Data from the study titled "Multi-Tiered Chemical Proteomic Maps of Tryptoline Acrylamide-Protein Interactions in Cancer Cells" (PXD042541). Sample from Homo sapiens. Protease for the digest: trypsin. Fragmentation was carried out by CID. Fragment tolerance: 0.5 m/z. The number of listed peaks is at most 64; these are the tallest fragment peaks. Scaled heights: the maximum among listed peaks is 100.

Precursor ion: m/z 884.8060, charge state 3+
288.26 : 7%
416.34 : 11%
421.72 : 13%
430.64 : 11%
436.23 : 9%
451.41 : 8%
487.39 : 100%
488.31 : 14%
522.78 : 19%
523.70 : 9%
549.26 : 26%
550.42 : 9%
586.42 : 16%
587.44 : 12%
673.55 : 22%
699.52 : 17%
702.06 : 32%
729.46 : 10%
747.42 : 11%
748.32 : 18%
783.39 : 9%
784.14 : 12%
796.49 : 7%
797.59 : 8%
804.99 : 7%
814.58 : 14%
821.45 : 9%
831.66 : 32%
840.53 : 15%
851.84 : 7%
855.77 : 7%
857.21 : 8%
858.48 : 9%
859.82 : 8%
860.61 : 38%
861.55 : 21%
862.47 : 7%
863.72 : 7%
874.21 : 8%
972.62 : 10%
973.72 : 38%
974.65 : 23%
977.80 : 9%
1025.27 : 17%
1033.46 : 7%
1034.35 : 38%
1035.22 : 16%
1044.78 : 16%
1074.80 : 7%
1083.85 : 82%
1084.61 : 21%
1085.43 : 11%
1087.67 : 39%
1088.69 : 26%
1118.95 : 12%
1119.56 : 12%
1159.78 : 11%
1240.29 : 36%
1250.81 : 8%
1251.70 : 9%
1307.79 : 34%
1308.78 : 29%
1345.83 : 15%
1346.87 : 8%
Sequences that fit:
1) (+304.21)-MLPTIIADN(+0.98)AGYDSADLVAQLR (0.95)
Mods: a TMTpro tag on the N-terminus and deamidation on N9; Formula: C110[13C]7H191N27[15N]2O38S; Theoretical neutral mass: 2651.3801 Da; Matched intensity: 67%; Bond coverage: 15 of 21; Protein match: T-complex protein 1 subunit beta (CCT2, P78371); Order not shown by the fragments: L2-I5, N9-A10, S14-A15, L21-R22
Labelled peaks:
  288.26 y2
  416.34 y3
  487.39 y4
  586.42 y5
  699.52 y6
  814.58 y7
  972.62 y9
  1087.67 y10
  1250.81 y11
  1307.79 y12
  804.99 y15 2+
  840.53 y16 2+
  436.23 b1
  860.61 b5
  973.72 b6
  1044.78 b7
  1159.78 b8
  1345.83 b10
  702.06 b11 2+
  783.39 b12 2+
  977.80 b16 2+
  1034.35 b17 2+
  1083.85 b18 2+
  1119.56 b19 2+
  797.59 y7-NH3
  729.46 b4-H2O
  1025.27 b17-H2O 2+
  1074.80 b18-H2O 2+
  747.42 y14 2+ or b4
  488.31 y4 isotope
  861.55 b5 isotope
  974.65 b6 isotope
  1088.69 y10 isotope
  1308.78 y12 isotope
  1346.87 b10 isotope